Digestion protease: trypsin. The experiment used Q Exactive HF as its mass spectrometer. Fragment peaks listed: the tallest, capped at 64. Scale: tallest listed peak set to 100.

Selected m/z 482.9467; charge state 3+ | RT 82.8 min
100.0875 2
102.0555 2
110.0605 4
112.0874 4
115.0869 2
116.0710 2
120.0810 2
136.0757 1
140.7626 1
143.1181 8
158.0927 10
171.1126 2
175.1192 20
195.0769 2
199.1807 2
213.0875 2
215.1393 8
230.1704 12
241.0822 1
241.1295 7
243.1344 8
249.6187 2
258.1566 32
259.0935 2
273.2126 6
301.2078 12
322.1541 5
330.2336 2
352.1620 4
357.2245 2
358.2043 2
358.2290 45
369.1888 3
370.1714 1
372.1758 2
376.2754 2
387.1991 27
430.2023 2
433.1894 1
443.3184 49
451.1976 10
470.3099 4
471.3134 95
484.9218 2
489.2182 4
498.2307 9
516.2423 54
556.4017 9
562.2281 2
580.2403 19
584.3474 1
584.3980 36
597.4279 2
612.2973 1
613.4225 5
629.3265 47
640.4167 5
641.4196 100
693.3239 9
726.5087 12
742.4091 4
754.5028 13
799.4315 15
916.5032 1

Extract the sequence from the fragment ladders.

Precursor m/z = 482.9467, charge = 3+, neutral mass = 1445.818 Da.

y fragments, read from the C-terminus, starting with one water and one proton (19.018):
y1 175.1192: +156.1014 = R
y2 322.1541: +147.0349 = M(+15.99)
y3 451.1976: +129.0435 = E
y4 580.2403: +129.0427 = E
y5 693.3239: +113.0836 = L/I
Between the last y ion and the whole peptide (MH+): 753.50 = an unread stretch

b ladder, starting at 1.007 for a proton, read from the N-terminus:
b1 301.2078: +300.2005 = A with the terminal +229.16
b2 358.2290: +57.0212 = G
b3 471.3134: +113.0844 = L/I
b4 584.3980: +113.0846 = L/I
b5 641.4196: +57.0216 = G
b6 754.5028: +113.0832 = L/I

Matched to (+229.16)-AGLLGLLEEM(+15.99)R, 1445.811 Da calc. The ladders do not distinguish L from I.

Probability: 99%
What each peak is:
imm. E 102.0555
imm. R-NH3 112.0874
internal GL-CO 143.1181
y1-NH3 158.0927
internal GL 171.1126
y1 175.1192
internal LE-CO 215.1393
tag ion 230.1704
internal EE-H2O 241.0822
internal LE 243.1344
y2-CH4SO 258.1566
internal EE 259.0935
a1 273.2126
b1 301.2078
y2 322.1541
a2 330.2336
b2 358.2290
internal LEE 372.1758
y3-CH4SO 387.1991
y3-H2O 433.1894
a3 443.3184
y3 451.1976
b3 471.3134
y4-CH4SO 516.2423
a4 556.4017
y4-H2O 562.2281
y4 580.2403
b4 584.3980
a5 613.4225
y5-CH4SO 629.3265
b5 641.4196
y5 693.3239
a6 726.5087
y6-CH4SO 742.4091
b6 754.5028
y7-CH4SO 799.4315